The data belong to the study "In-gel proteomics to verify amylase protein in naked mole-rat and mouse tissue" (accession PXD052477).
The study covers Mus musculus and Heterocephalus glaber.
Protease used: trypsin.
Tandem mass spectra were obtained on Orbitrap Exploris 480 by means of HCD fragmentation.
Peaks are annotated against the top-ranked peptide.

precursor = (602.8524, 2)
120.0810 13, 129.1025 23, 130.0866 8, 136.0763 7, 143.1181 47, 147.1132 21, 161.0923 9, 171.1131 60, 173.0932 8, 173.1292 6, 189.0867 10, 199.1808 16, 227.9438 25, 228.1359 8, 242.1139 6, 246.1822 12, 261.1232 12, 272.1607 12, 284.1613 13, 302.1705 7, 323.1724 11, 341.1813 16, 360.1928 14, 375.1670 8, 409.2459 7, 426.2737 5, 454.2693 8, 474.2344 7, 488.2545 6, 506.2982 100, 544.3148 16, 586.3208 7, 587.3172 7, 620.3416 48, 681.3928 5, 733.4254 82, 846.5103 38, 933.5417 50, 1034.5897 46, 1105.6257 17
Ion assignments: y1-H2O+ at 129.10; y1-NH3+ at 130.09; imm. Y at 136.08; a2+ at 143.12; y1+ at 147.11; int TS-CO at 161.09; b2+ at 171.11; int AT at 173.09; int TS at 189.09; int LN at 228.14; y2+ at 246.18; int PY at 261.12; b3+ at 272.16; int TSI-H2O at 284.16; int TSI at 302.17; b4-H2O+ at 341.18; int PYV at 360.19; int NPY at 375.17; y3+ at 409.25; b5-H2O+ at 454.27; int NPYV at 474.23; int LNPY at 488.25; y4+ at 506.30; y10-H2O++ at 544.31; y5+ at 620.34; b7-H2O+ at 681.39; y6+ at 733.43; y7+ at 846.51; y8+ at 933.54; y9+ at 1034.59; y10+ at 1105.63
Proposed peptides:
#1 VATSILNPYVK | firm
Modified residues: none; Chemical formula: C56H93N13O16; Theoretical neutral mass: 1203.6863 Da; Precursor mass error: +3.3 ppm; Explained intensity: 88%; Bonds covered: 10 of 10; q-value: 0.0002; Precursor neutral mass: 1203.690 Da; Residues whose order the peaks leave open: none